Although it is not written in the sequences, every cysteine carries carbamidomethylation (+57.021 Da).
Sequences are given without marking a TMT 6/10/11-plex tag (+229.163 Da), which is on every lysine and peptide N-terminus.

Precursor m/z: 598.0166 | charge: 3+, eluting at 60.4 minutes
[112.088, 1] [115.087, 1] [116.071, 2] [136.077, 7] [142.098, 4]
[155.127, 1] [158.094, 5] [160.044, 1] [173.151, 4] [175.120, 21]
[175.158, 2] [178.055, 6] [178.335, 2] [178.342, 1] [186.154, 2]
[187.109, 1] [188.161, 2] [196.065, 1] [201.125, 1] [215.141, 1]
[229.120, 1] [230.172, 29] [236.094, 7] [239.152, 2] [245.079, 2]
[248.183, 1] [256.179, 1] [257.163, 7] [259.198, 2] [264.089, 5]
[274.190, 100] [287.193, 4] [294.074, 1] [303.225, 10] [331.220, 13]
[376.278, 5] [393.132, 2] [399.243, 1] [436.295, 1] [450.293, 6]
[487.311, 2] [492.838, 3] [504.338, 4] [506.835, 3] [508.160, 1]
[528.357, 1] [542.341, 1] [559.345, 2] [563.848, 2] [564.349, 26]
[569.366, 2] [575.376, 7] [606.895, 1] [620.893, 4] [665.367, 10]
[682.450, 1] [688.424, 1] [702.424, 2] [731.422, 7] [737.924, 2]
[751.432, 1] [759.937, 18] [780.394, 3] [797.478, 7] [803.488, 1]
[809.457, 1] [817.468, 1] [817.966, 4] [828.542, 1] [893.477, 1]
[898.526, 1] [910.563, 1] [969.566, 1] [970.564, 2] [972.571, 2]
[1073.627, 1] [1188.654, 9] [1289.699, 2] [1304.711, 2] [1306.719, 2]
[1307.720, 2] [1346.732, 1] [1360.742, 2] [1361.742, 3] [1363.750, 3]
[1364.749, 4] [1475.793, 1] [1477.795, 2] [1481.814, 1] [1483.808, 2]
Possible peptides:
* TPNKIDLYDVR	99%
Mods: only the fixed ones; Molecular formula: C75[13C]8H136N18[15N]2O23; Precursor error: -0.9 ppm; Matched intensity: 67%; Backbone bonds with an ion: 8 of 10; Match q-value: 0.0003; Order taken from the database: P2-K4
Marked peaks: 175.120 is y_1; 274.190 is y_2; 665.367 is y_5; 780.394 is y_6; 893.477 is y_7; 731.422 is y_10 2+; 331.220 is b_1; 450.293 is b_4 2+; 506.835 is b_5 2+; 564.349 is b_6 2+; 620.893 is b_7 2+; 702.424 is b_8 2+; 759.937 is b_9 2+; 158.094 is y_1-NH3; 256.179 is y_2-H2O; 257.163 is y_2-NH3; 303.225 is a_1; 201.125 is internal ID-CO; 229.120 is internal ID; 569.366 is internal PNK; 682.450 is internal PNKI; 797.478 is internal PNKID; 910.563 is internal PNKIDL; 112.088 is immonium R-NH3; 136.077 is immonium Y; 230.172 is intact tag

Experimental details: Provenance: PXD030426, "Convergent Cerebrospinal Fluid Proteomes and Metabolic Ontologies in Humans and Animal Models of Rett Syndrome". Species listed for the study: Homo sapiens and Rattus norvegicus. Tissue lysed in 8 M urea Tris buffer with protease and phosphatase inhibitors, trypsin digested overnight, TMT labelled and pooled; analysed on Orbitrap Fusion Lumos. The proteins were cleaved with trypsin. Acquisition details: instrument Orbitrap Fusion Lumos, fragmentation HCD.